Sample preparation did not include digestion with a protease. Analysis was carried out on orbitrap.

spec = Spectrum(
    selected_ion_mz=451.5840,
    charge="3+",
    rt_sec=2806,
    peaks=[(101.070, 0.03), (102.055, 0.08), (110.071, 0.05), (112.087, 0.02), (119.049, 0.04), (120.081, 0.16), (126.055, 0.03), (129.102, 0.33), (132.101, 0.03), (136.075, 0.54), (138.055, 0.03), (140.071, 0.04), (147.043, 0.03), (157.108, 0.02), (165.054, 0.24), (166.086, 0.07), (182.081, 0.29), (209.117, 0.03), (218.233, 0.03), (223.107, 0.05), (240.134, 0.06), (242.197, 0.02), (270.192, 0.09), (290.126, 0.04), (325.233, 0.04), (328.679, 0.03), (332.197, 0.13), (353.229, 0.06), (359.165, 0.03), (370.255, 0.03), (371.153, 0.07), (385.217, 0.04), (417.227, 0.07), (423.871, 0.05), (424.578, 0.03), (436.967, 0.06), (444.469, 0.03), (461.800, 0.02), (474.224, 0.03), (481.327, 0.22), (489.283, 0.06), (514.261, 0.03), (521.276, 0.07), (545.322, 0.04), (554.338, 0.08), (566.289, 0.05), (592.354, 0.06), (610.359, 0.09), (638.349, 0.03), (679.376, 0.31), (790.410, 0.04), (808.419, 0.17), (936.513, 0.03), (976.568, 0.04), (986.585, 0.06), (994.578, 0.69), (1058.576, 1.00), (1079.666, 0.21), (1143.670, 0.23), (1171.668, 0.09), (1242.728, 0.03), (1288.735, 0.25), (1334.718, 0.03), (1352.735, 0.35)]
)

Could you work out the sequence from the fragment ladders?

The neutral mass of the precursor (m/z 451.5840, 3+) is 1351.730 Da.

Stepping through the y ions from the C-terminus, beginning from water plus a proton (19.018):
y1 182.081: +163.063 = Y
y? 566.289: +384.208 = a gap, not read here
y? 679.376: +113.087 = L/I
y? 808.419: +129.043 = E
y? 936.513: +128.094 = K
MH+ minus the last y ion: 416.22 = a gap, not read here

With a proton (1.007) as the starting point, the b ladder from the N-terminus reads:
b2 270.192: +269.185 = tentatively L/I + R, order unknown
b3 417.227: +147.035 = M(+15.99)
b4 545.322: +128.095 = K
b? 1058.576: +513.254 = a gap, not read here
b? 1171.668: +113.092 = L/I
Taking water and the last b ion from MH+ leaves 163.06 = Y

Given the precursor mass, the b ion at 1058.576 and the y ion at 566.289 break bonds that are 271.12 apart: tentatively D + R, order unknown

The steps fix <269.185>M[+15.9949]KEL<271.12>LY, where a mass stands for residues that they leave open. Leu and Ile weigh the same, so both are written L.

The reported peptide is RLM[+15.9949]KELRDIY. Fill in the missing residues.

The gap of 269.185 is RL, calculated 269.185.
The gap of 271.12 is RD, calculated 271.128.
Its calculated mass is 1351.728 Da, and the precursor gives 1351.730.

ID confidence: secure, 99%
Interpreted peaks:
- 102.055: imm(E)
- 112.087: imm(R-NH3)
- 136.075: imm(Y)
- 182.081: y1
- 209.117: b3^2+
- 242.197: a2
- 270.192: b2
- 328.679: b5-H2O^2+
- 353.229: b3-CH4SO
- 385.217: LRD internal
- 417.227: b3
- 481.327: b4-CH4SO
- 514.261: ELRD internal
- 521.276: b8-NH3^2+
- 545.322: b4
- 566.289: y4
- 679.376: y5
- 790.410: y6-H2O
- 808.419: y6
- 936.513: y7
- 994.578: b8-CH4SO
- 1058.576: b8
- 1143.670: a9
- 1171.668: b9
- 1352.735: precursor